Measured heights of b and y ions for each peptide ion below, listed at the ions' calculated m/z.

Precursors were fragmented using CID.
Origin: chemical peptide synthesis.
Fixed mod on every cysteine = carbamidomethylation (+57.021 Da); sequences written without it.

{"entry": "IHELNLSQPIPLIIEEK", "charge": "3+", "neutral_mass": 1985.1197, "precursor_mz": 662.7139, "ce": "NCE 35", "ms2": [[251.1503, 10, "b2"], [360.7056, 40, "b6(2+)"], [372.7287, 20, "y6(2+)"], [404.2216, 70, "b7(2+)"], [405.1980, 20, "y3"], [421.2551, 190, "y7(2+)"], [468.2509, 260, "b8(2+)"], [493.2769, 20, "b4"], [516.7773, 150, "b9(2+)"], [518.2820, 40, "y4"], [526.3235, 420, "y9(2+)"], [573.3193, 660, "b10(2+)"], [590.3528, 150, "y10(2+)"], [607.3198, 70, "b5"], [621.8457, 10, "b11(2+)"], [631.3661, 80, "y5"], [633.8688, 40, "y11(2+)"], [678.3877, 20, "b12(2+)"], [690.4109, 50, "y12(2+)"], [720.4039, 140, "b6"], [734.9297, 30, "b13(2+)"], [744.4502, 20, "y6"], [791.4718, 50, "b14(2+)"], [807.4359, 100, "b7"], [841.5029, 1000, "y7"], [855.9931, 10, "b15(2+)"], [920.5144, 20, "b16(2+)"], [935.4945, 430, "b8"], [937.0251, 140, "y16(2+)"], [954.5870, 20, "y8"], [1051.6398, 730, "y9"], [1145.6313, 60, "b10"], [1179.6984, 20, "y10"]]}

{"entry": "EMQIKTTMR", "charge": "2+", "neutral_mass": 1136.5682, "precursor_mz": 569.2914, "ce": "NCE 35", "ms2": [[175.1190, 56, "y1"], [375.2206, 111, "y6(2+)"], [389.1489, 278, "b3"], [407.2071, 167, "y3"], [439.2498, 222, "y7(2+)"], [502.2330, 111, "b4"], [504.7701, 667, "y8(2+)"], [508.2548, 778, "y4"], [636.3497, 1000, "y5"], [749.4338, 556, "y6"], [877.4924, 222, "y7"], [963.4638, 56, "b8"]]}

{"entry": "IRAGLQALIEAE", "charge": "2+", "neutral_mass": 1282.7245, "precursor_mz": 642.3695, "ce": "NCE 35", "ms2": [[219.0975, 160, "y2"], [270.1924, 40, "b2"], [341.2296, 50, "b3"], [348.1401, 160, "y3"], [355.7190, 50, "b7(2+)"], [398.2510, 60, "b4"], [412.2610, 170, "b8(2+)"], [461.2242, 220, "y4"], [468.8031, 180, "b9(2+)"], [511.3351, 260, "b5"], [533.3244, 570, "b10(2+)"], [568.8430, 740, "b11(2+)"], [574.3083, 90, "y5"], [585.8275, 60, "y11(2+)"], [710.4308, 210, "b7"], [773.4039, 40, "y7"], [823.5148, 650, "b8"], [886.4880, 10, "y8"], [936.5989, 1000, "b9"], [1014.5466, 60, "y10"], [1065.6415, 530, "b10"], [1136.6786, 90, "b11"]]}

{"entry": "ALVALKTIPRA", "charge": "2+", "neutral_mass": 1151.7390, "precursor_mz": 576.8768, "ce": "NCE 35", "ms2": [[185.1284, 80, "b2"], [246.1561, 10, "y2"], [284.1969, 200, "b3"], [343.2088, 260, "y3"], [355.2340, 290, "b4"], [399.7634, 80, "y7(2+)"], [405.7760, 10, "b8(2+)"], [435.2820, 260, "y8(2+)"], [454.3024, 70, "b9(2+)"], [456.2929, 250, "y4"], [468.3181, 270, "b5"], [484.8162, 590, "y9(2+)"], [532.3530, 180, "b10(2+)"], [541.3582, 290, "y10(2+)"], [557.3406, 1000, "y5"], [596.4130, 40, "b6"], [685.4355, 690, "y6"], [697.4607, 140, "b7"], [798.5196, 360, "y7"], [810.5447, 70, "b8"], [869.5567, 260, "y8"], [907.5975, 80, "b9"], [968.6251, 100, "y9"]]}

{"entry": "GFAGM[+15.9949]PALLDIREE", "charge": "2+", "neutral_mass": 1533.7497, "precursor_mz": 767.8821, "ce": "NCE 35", "ms2": [[276.1343, 20, "b3"], [277.1030, 10, "y2"], [333.1557, 20, "b4"], [433.2041, 160, "y3"], [444.2453, 20, "y7(2+)"], [480.1911, 180, "b5"], [528.2902, 50, "y9(2+)"], [546.2882, 360, "y4"], [577.2439, 20, "b6"], [601.8079, 50, "y10(2+)"], [629.8343, 60, "b12(2+)"], [630.3187, 90, "y11(2+)"], [648.2810, 50, "b7"], [661.3151, 340, "y5"], [665.8372, 120, "y12(2+)"], [694.3556, 320, "b13(2+)"], [739.3714, 80, "y13(2+)"], [774.3992, 110, "y6"], [874.4492, 180, "b9"], [887.4833, 140, "y7"], [958.5204, 30, "y8"], [989.4761, 130, "b10"], [1055.5731, 1000, "y9"], [1102.5602, 110, "b11"], [1202.6085, 30, "y10"], [1258.6613, 60, "b12"], [1259.6300, 80, "y11"], [1330.6671, 20, "y12"]]}

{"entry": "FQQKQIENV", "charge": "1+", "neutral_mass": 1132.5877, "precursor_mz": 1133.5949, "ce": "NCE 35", "ms2": [[404.1928, 160, "b3"], [532.2878, 120, "b4"], [602.3144, 20, "y5"], [660.3464, 640, "b5"], [730.4094, 310, "y6"], [773.4304, 1000, "b6"], [858.4680, 220, "y7"], [902.4730, 950, "b7"], [986.5266, 30, "y8"], [1016.5160, 550, "b8"]]}

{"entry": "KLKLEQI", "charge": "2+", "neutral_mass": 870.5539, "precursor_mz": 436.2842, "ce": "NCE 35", "ms2": [[132.1019, 167, "y1"], [242.1863, 389, "b2"], [260.1605, 167, "y2"], [306.7076, 111, "b5(2+)"], [315.6947, 167, "y5(2+)"], [370.2813, 1000, "b3"], [370.7369, 556, "b6(2+)"], [372.2367, 278, "y6(2+)"], [389.2031, 111, "y3"], [483.3653, 222, "b4"], [502.2871, 278, "y4"], [612.4079, 444, "b5"], [630.3821, 389, "y5"], [740.4665, 500, "b6"], [743.4662, 833, "y6"]]}

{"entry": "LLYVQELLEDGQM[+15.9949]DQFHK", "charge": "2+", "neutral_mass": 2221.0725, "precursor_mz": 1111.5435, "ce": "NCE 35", "ms2": [[390.2387, 60, "b3"], [431.2401, 60, "y3"], [489.3072, 50, "b4"], [559.2987, 140, "y4"], [617.3657, 90, "b5"], [674.3256, 180, "y5"], [682.3010, 10, "y11(2+)"], [738.8430, 40, "y12(2+)"], [746.4083, 280, "b6"], [803.3643, 70, "y13(2+)"], [821.3610, 220, "y6"], [859.4924, 450, "b7"], [867.3936, 110, "y14(2+)"], [916.9278, 170, "y15(2+)"], [949.4196, 60, "y7"], [972.5764, 410, "b8"], [998.4595, 280, "y16(2+)"], [1006.4411, 1000, "y8"], [1038.4907, 150, "b17(2+)"], [1055.0015, 40, "y17(2+)"], [1101.6190, 100, "b9"], [1121.4680, 200, "y9"], [1216.6460, 300, "b10"], [1250.5106, 520, "y10"], [1273.6675, 50, "b11"], [1363.5947, 440, "y11"], [1401.7261, 90, "b12"], [1476.6787, 230, "y12"], [1548.7615, 50, "b13"], [1605.7213, 160, "y13"], [1663.7883, 80, "b14"], [1733.7799, 70, "y14"], [1791.8469, 50, "b15"], [1938.9154, 50, "b16"]]}

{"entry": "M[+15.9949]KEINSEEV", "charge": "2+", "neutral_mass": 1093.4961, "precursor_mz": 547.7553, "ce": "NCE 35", "ms2": [[247.1288, 80, "y2"], [276.1376, 60, "b2"], [376.1714, 40, "y3"], [405.1802, 30, "b3"], [424.6945, 70, "b7(2+)"], [463.2035, 100, "y4"], [474.2376, 20, "y8(2+)"], [489.2159, 1000, "b8(2+)"], [518.2643, 190, "b4"], [577.2464, 110, "y5"], [632.3073, 120, "b5"], [690.3304, 20, "y6"], [719.3392, 50, "b6"], [819.3730, 50, "y7"], [848.3818, 270, "b7"], [977.4244, 120, "b8"]]}

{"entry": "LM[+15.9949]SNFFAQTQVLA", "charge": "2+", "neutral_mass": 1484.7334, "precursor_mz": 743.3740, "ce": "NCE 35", "ms2": [[302.2074, 91, "y3"], [430.2660, 182, "y4"], [462.2017, 136, "b4"], [531.3137, 591, "y5"], [609.2701, 682, "b5"], [659.3723, 546, "y6"], [730.4094, 863, "y7"], [756.3385, 546, "b6"], [827.3756, 454, "b7"], [877.4778, 637, "y8"], [955.4342, 773, "b8"], [1024.5463, 182, "y9"], [1056.4819, 273, "b9"], [1138.5891, 91, "y10"], [1184.5405, 364, "b10"], [1283.6089, 1000, "b11"]]}

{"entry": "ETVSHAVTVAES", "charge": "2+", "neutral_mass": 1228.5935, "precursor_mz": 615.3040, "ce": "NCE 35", "ms2": [[235.0925, 60, "y2"], [306.1296, 330, "y3"], [313.1506, 10, "b6(2+)"], [330.1660, 30, "b3"], [405.1980, 60, "y4"], [413.2087, 40, "b8(2+)"], [417.1980, 30, "b4"], [450.7247, 10, "y9(2+)"], [462.7429, 70, "b9(2+)"], [498.2614, 150, "b10(2+)"], [500.2589, 50, "y10(2+)"], [506.2457, 340, "y5"], [550.7828, 50, "y11(2+)"], [554.2569, 710, "b5"], [562.7828, 970, "b11(2+)"], [625.2940, 10, "b6"], [724.3624, 470, "b7"], [825.4101, 160, "b8"], [900.4421, 20, "y9"], [924.4785, 1000, "b9"], [995.5156, 340, "b10"], [999.5106, 10, "y10"]]}

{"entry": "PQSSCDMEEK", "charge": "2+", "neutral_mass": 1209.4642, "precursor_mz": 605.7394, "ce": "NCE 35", "ms2": [[226.1186, 179, "b2"], [276.1554, 128, "y2"], [313.1506, 77, "b3"], [405.1980, 77, "y3"], [493.1837, 103, "y8(2+)"], [536.2385, 359, "y4"], [557.2130, 667, "y9(2+)"], [560.2133, 359, "b5"], [651.2654, 51, "y5"], [675.2403, 179, "b6"], [806.2808, 51, "b7"], [811.2961, 77, "y6"], [898.3281, 179, "y7"], [935.3234, 154, "b8"], [985.3601, 1000, "y8"], [1064.3660, 77, "b9"], [1113.4187, 77, "y9"]]}

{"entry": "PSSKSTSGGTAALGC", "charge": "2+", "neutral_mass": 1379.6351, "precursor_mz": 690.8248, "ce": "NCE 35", "ms2": [[236.0699, 290, "y2"], [272.1241, 30, "b3"], [338.1690, 30, "b7(2+)"], [349.1540, 250, "y3"], [366.6798, 10, "b8(2+)"], [400.2191, 210, "b4"], [420.1911, 230, "y4"], [481.2329, 80, "b11(2+)"], [487.2511, 140, "b5"], [491.2282, 170, "y5"], [516.7515, 210, "b12(2+)"], [555.2664, 160, "y12(2+)"], [573.2935, 230, "b13(2+)"], [588.2988, 150, "b6"], [592.2759, 20, "y6"], [598.7824, 130, "y13(2+)"], [601.8042, 140, "b14(2+)"], [642.2985, 450, "y14(2+)"], [649.2974, 100, "y7"], [675.3308, 240, "b7"], [706.3188, 170, "y8"], [732.3522, 220, "b8"], [789.3737, 150, "b9"], [793.3509, 120, "y9"], [890.4214, 260, "b10"], [894.3986, 120, "y10"], [961.4585, 590, "b11"], [981.4306, 40, "y11"], [1032.4956, 1000, "b12"], [1109.5255, 30, "y12"], [1145.5797, 640, "b13"], [1196.5576, 60, "y13"], [1202.6012, 230, "b14"], [1283.5896, 70, "y14"]]}

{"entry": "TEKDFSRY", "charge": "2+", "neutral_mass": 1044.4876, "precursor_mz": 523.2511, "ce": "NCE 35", "ms2": [[182.0812, 130, "y1"], [231.0975, 120, "b2"], [311.1476, 20, "b5(2+)"], [338.1823, 30, "y2"], [354.6636, 10, "b6(2+)"], [359.1925, 40, "b3"], [408.2060, 1000, "y6(2+)"], [425.2143, 140, "y3"], [432.7141, 680, "b7(2+)"], [472.7273, 100, "y7(2+)"], [474.2195, 200, "b4"], [572.2827, 390, "y4"], [621.2878, 80, "b5"], [687.3097, 750, "y5"], [708.3199, 10, "b6"], [815.4046, 360, "y6"], [864.4210, 150, "b7"]]}